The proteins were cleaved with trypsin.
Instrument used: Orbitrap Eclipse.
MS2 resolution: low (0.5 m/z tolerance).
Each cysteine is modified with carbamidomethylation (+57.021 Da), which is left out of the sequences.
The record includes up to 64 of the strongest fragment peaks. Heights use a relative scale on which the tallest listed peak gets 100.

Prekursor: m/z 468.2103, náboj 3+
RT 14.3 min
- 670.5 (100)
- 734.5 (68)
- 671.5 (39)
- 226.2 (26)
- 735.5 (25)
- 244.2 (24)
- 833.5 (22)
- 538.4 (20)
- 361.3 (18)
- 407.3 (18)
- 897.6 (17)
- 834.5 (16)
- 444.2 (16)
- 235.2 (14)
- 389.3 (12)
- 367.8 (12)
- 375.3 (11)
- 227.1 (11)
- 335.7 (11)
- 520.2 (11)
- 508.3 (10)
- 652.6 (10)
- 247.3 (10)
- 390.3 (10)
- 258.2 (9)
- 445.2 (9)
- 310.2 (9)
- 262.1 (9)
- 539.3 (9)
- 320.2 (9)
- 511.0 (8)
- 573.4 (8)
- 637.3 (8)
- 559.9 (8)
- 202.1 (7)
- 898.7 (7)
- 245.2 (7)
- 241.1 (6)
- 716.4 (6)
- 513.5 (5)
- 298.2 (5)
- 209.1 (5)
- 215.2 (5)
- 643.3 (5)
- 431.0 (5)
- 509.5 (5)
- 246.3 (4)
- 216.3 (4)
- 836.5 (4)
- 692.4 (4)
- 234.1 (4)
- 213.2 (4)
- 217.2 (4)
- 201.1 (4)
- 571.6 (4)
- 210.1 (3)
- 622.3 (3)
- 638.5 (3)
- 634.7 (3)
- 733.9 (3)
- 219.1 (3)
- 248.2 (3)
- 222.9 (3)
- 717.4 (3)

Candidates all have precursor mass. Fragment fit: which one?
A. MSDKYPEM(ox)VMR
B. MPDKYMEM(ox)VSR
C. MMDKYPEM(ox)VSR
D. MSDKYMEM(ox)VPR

C

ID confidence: 99%
Interpreted peaks: y2 (262.1), y3 (361.3), y4 (508.3), y5 (637.3), y6 (734.5), y6(2+) (367.8), y7 (897.6), y2-H2O (244.2), a2 (235.2), y5 isotope (638.5), y6 isotope (735.5), y7 isotope (898.7)